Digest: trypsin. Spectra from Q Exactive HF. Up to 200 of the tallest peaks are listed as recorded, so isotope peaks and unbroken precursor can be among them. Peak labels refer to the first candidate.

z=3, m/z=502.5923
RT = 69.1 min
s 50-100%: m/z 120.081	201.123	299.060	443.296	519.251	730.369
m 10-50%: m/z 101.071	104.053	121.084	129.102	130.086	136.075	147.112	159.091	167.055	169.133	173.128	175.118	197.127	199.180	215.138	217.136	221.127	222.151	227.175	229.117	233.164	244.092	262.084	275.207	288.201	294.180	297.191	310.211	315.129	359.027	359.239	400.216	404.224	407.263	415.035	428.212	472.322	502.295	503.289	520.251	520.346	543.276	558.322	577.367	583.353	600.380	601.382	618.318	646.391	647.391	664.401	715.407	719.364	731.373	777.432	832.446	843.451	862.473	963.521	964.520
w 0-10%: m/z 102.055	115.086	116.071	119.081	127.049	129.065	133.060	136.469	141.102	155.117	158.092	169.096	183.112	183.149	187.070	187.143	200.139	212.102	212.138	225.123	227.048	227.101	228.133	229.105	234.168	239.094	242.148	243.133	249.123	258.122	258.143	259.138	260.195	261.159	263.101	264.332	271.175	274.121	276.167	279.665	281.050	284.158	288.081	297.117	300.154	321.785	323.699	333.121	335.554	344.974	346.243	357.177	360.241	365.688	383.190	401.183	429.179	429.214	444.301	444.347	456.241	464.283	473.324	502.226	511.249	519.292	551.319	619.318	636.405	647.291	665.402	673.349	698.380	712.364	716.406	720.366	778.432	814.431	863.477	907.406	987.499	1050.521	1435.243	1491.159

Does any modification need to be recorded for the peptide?
Negative.

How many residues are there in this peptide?
The peptide is 13 residues long.

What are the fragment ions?
y1 +R = 175.118; y2 +T = 276.167; y3 +Q = 404.224; y4 +D = 519.251; y5 +V = 618.318; y6 +T = 719.364; y7 +L = 832.446; y9 +SM = 1050.521; b2 +DL = 229.117; b4 +IN = 456.241; b5 +S = 543.276; y1-17 = 158.092; y2-17 = 259.138; a2 = 201.123; imm Q = 101.071; imm M = 104.053; y4 iso1 = 520.251; y5 iso1 = 619.318; y6 iso1 = 720.366

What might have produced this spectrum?
* DLINSMLTVDQTR: 0.99
Looks chimeric with: AGGEIITFDQLALR (3+), giving b2 = 129.065; y2 = 288.201; b4 = 315.129; y3 = 359.239; b5 = 428.212; y4 = 472.322; y5 = 600.380; y6 = 715.407; y7 = 862.473; y8 = 963.521